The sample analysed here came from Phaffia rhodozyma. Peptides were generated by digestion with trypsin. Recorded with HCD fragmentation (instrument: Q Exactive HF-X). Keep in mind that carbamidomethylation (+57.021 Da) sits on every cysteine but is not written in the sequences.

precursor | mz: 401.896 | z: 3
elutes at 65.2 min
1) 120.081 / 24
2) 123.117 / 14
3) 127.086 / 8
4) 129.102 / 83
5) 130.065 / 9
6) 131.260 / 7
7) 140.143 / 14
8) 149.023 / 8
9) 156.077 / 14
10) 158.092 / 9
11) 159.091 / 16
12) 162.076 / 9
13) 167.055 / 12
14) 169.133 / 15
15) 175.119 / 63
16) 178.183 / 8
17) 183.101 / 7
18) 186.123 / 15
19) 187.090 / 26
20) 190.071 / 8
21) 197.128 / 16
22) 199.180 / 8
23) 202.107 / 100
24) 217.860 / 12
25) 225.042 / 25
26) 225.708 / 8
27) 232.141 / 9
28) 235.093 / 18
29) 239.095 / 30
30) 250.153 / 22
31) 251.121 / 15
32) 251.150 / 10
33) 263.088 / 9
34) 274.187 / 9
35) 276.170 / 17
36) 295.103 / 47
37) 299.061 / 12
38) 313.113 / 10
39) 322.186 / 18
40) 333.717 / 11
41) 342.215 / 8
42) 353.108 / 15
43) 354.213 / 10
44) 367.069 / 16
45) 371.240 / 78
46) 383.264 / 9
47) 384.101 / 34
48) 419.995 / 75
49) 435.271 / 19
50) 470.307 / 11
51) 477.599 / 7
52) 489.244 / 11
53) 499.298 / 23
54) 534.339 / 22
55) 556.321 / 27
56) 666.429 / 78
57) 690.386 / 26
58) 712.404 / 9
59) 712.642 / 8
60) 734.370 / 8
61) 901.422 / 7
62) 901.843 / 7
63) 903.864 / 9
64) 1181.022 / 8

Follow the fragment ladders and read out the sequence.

Since the precursor at m/z 401.896 has charge 3+, its neutral mass is 1202.666 Da.

y series from the C-terminal end, starting value H2O + H+ (19.018):
y1 175.119: +156.101 = R
y2 274.187: +99.068 = V
y3 371.240: +97.053 = P
y4 470.307: +99.067 = V
y6 666.429: +196.122 = a gap that fits P + V (order open)
Between the last y ion and the whole peptide (MH+): 537.24 = unidentified residues

From the N-terminus, the b series, with one proton (1.007) as its origin:
b2 263.088: +262.081 = a gap that fits D + F, or D + M(+15.99), or M + M (order open)
b(n) 734.370: +471.282 = unidentified residues

The complement of y 666.429 lies 275.16 from b 263.088: a gap that fits F + K (order open)

Reading, N- to C-terminus: <262.081><275.16><196.122>VPVR (unresolved stretches are given as masses).

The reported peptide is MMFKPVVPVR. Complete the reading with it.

262.081 = MM (calculated 262.081)
275.16 = FK (calculated 275.163)
196.122 = PV (calculated 196.121)
The peptide's calculated mass is 1202.667 Da.

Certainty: 99%
What each peak is:
y1 175.119
y2 274.187
y3 371.240
y3(2+) 186.123
y4 470.307
y6 666.429
y6(2+) 333.717
b2 263.088
b6 734.370
y1-17 158.092
y3-17 354.213
a2 235.093
immonium F 120.081